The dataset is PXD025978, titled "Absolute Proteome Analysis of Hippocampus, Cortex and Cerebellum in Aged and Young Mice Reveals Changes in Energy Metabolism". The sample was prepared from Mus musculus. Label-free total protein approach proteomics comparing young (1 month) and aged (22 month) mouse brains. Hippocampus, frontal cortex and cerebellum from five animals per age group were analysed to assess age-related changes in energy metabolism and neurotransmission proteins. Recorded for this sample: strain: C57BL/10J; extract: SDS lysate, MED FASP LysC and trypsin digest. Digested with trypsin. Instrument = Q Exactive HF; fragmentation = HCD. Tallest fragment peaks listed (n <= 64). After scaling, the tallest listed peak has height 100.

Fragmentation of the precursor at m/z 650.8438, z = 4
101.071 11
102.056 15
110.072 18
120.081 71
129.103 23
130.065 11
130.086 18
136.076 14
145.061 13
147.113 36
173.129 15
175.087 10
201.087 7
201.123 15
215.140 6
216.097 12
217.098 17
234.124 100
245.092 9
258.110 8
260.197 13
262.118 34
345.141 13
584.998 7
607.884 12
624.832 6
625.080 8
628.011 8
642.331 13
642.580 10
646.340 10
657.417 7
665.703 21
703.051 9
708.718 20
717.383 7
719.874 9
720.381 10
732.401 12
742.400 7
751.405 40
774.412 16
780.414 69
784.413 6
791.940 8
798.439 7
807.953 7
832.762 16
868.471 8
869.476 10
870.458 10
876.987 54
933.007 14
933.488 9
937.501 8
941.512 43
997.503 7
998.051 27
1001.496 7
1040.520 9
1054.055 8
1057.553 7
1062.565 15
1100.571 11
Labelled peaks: y1 147.113 | y2 260.197 | y6 798.439 | y7 869.476 | y9 1057.553 | y13(2+) 742.400 | y14(2+) 791.940 | y16(2+) 876.987 | y16(3+) 584.998 | y17(2+) 941.512 | y17(3+) 628.011 | y18(2+) 998.051 | y18(3+) 665.703 | y19(2+) 1062.565 | y19(3+) 708.718 | y20(3+) 732.401 | y21(3+) 751.405 | y22(3+) 780.414 | b2 262.118 | y1-18 129.103 | y1-17 130.086 | y9-17 1040.520 | y16-17(2+) 868.471 | y17-17(2+) 933.007 | y19-17(2+) 1054.055 | b2-17 245.092 | a2 234.124 | p-18(4+) 646.340 | int. SG 145.061 | int. AE 201.087 | int. QS 216.097 | int. GAE 258.110 | int. SGAE 345.141 | Q immonium 101.071 | E immonium 102.056 | H immonium 110.072 | F immonium 120.081
Best hit: NFSGAELEGLVRAAQSTAMNRHIK
Assignment confidence: near certain
Other possibilities: none
Mods: none | Molecular formula: C110H182N36O35S | Error: +6.6 ppm | Bonds covered: 14 of 23 | Protein: Vesicle-fusing ATPase (Nsf, P46460) | Protein's organism: Mus musculus | Neutral mass: 2599.346 Da | Stretches of unproven order: N1-F2, G9-L10, R12-Q15, S16-T17, M19-H22